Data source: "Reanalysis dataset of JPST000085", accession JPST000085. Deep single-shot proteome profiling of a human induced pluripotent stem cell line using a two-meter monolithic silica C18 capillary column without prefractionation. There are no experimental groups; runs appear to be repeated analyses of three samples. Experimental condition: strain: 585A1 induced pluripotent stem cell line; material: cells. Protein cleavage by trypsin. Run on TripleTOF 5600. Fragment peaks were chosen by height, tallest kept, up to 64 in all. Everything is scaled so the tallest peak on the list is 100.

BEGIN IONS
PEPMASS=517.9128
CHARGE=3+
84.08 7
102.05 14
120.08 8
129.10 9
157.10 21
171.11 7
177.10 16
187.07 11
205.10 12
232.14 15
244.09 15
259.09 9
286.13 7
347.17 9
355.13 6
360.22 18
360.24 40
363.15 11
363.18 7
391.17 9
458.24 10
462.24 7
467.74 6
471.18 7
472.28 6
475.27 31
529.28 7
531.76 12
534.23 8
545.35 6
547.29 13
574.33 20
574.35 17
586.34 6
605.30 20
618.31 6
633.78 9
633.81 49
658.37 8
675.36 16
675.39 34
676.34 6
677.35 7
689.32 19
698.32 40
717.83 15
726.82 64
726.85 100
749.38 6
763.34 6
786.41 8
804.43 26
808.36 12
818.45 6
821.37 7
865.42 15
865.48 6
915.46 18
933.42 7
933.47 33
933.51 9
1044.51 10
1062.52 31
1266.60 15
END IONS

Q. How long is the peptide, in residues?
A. The peptide is 14 residues long.

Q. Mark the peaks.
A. 120.08 = Imm-F, 129.10 = a2, 157.10 = b2, 187.07 = GE internal, 244.09 = GEG internal, 259.09 = EE internal, 360.24 = y3, 391.17 = GEGF internal, 458.24 = y4-NH3, 475.27 = y4, 531.76 = y9++, 574.33 = y5, 605.30 = y10++, 633.81 = y11++, 675.39 = y6, 689.32 = y12-H2O++, 698.32 = y12++, 717.83 = y13-H2O++, 726.85 = y13++, 786.41 = y7-H2O, 804.43 = y7, 915.46 = y8-H2O, 933.47 = y8, 1044.51 = y9-H2O, 1062.52 = y9, 1266.60 = y11

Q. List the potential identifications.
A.
1) VGEGFEEETVDGRK [99%]